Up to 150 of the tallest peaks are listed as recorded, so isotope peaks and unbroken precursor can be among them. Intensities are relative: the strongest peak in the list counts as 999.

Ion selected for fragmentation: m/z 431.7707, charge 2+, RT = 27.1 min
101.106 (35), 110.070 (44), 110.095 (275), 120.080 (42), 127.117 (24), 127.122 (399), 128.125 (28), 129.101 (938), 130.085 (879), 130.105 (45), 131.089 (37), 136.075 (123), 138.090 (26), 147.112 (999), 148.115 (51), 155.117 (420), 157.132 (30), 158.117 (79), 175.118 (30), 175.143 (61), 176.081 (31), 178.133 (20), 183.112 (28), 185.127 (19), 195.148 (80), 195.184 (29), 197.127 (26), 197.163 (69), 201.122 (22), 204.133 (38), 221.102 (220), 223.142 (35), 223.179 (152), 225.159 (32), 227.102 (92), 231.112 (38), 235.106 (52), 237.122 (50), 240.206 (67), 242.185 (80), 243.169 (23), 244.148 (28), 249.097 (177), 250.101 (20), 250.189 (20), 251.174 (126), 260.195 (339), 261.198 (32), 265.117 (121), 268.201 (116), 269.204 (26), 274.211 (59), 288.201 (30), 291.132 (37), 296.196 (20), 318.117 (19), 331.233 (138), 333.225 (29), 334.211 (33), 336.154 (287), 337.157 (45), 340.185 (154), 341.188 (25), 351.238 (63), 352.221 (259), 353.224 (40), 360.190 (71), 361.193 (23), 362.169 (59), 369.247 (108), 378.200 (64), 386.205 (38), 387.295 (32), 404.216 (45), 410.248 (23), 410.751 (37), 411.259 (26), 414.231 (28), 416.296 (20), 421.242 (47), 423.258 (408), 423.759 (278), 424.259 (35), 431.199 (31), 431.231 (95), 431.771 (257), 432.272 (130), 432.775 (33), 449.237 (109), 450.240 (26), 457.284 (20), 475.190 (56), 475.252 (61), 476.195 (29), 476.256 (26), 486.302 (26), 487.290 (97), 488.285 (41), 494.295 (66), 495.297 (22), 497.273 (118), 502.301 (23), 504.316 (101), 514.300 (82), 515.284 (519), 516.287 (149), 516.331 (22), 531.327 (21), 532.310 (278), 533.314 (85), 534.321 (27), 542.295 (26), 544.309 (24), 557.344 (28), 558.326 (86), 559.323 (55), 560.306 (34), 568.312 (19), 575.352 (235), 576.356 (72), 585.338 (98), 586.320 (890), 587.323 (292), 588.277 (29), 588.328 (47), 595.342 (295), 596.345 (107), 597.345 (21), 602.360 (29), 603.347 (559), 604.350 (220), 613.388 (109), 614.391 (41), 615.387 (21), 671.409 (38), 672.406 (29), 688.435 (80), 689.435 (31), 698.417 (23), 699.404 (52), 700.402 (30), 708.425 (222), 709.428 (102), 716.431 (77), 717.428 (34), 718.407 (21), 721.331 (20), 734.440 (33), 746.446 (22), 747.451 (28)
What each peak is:
101.106 K immonium
127.122 a1
128.125 a1 M+1
129.101 y1-H2O
130.085 y1-NH3
130.105 y1-H2O M+1
131.089 y1-NH3 M+1
136.075 Y immonium
147.112 y1
148.115 y1 M+1
155.117 b1
157.132 int. AL-CO
185.127 int. AL
235.106 int. YA
237.122 int. TY-CO
240.206 a2
242.185 y2-H2O
243.169 y2-NH3
250.189 b2-H2O
251.174 b2-NH3
260.195 y2
261.198 y2 M+1
265.117 int. TY
268.201 b2
269.204 b2 M+1
331.233 y3
336.154 int. TYA
337.157 int. TYA M+1
351.238 b3-H2O
352.221 b3-NH3
353.224 b3-NH3 M+1
360.190 int. LTY-H2O
361.193 int. LTY-H2O M+1
369.247 b3
378.200 int. LTY
423.258 precursor-NH3^2
423.759 precursor-NH3^2 M+1
424.259 precursor-NH3^2 M+2
431.771 precursor^2
432.272 precursor^2 M+1
432.775 precursor^2 M+2
449.237 int. LTYA
450.240 int. LTYA M+1
494.295 y4
495.297 y4 M+1
504.316 a4
514.300 b4-H2O
515.284 b4-NH3
516.287 b4-NH3 M+1
532.310 b4
533.314 b4 M+1
534.321 b4 M+2
575.352 a5
576.356 a5 M+1
585.338 b5-H2O
586.320 b5-NH3
587.323 b5-NH3 M+1
588.328 b5-NH3 M+2
595.342 y5
596.345 y5 M+1
597.345 y5 M+2
603.347 b5
604.350 b5 M+1
688.435 a6
689.435 a6 M+1
698.417 b6-H2O
699.404 b6-NH3
700.402 b6-NH3 M+1
708.425 y6
709.428 y6 M+1
716.431 b6
717.428 b6 M+1
Sequences that fit:
* (+26.02)-KLTYALK (90%)
Mods: an acetaldehyde adduct on the N-terminus
Precursor mass error: -6.4 ppm
Explained intensity: 76%
Bonds covered: 6 of 6
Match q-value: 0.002
Protein match: UDP-N-acetylmuramoyl-L-alanyl-D-glutamate--2,6-diaminopimelate ligase (murE, A5FIX9)
Location: 254-260
Precursor neutral mass: 861.527 Da

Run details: Sampled organism(s): Flavobacterium johnsoniae UW101. Experimental condition: strain: UW101; material: soluble fraction; extract: SDS-PAGE gel bands, trypsin digest. Cleavage enzyme: trypsin. The measurements were made on Orbitrap Fusion Lumos.